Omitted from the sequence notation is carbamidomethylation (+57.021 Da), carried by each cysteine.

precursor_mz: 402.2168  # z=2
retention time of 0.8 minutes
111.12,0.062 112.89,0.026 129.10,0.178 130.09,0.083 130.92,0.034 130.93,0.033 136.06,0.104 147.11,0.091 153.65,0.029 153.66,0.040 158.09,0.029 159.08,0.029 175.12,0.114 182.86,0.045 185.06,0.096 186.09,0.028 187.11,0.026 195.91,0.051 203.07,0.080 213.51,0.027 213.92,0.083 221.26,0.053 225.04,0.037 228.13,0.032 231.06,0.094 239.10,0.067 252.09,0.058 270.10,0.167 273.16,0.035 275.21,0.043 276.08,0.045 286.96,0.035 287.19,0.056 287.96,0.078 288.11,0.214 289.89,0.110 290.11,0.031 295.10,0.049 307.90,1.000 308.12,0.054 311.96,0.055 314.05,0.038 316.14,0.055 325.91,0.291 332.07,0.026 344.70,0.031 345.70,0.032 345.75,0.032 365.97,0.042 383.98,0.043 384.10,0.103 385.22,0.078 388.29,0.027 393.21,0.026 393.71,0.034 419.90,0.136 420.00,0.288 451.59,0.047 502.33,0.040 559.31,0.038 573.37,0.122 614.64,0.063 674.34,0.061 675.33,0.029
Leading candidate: DDANIKK
Confidence: 0.90
Runners-up: n/a
Mods: none
Calculated mass: 802.4185 Da
Intensity explained: 17%
Protein: Magnesium-activated aldehyde dehydrogenase, cytosolic (ALD6, P54115)
Residues: 283-289
Taxon: Saccharomyces cerevisiae
Precursor neutral mass: 802.419 Da
Specificity: one end was not made by the enzyme
Order taken from the database: none
Assigned peaks:
129.10,y1-H2O
130.09,y1-NH3
147.11,y1
203.07,a2
231.06,b2
275.21,y2
287.19,y5++
344.70,y6++
388.29,y3
393.21,precursor-H2O++
393.71,precursor-NH3++
502.33,y4
573.37,y5

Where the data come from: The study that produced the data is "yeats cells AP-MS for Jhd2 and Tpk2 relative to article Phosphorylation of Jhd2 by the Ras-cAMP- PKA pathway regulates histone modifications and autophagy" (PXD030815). Sample origin: Saccharomyces cerevisiae. Sample conditions: material: affinity-purified protein complexes from cell lysate; medium: YPD rich medium; time: grown to OD600 1.0; extract: anti-FLAG or IgG bead affinity purification, on-bead trypsin digest. Peptides were produced with trypsin as the protease. The instrument was Q Exactive HF, and the fragmentation method was HCD.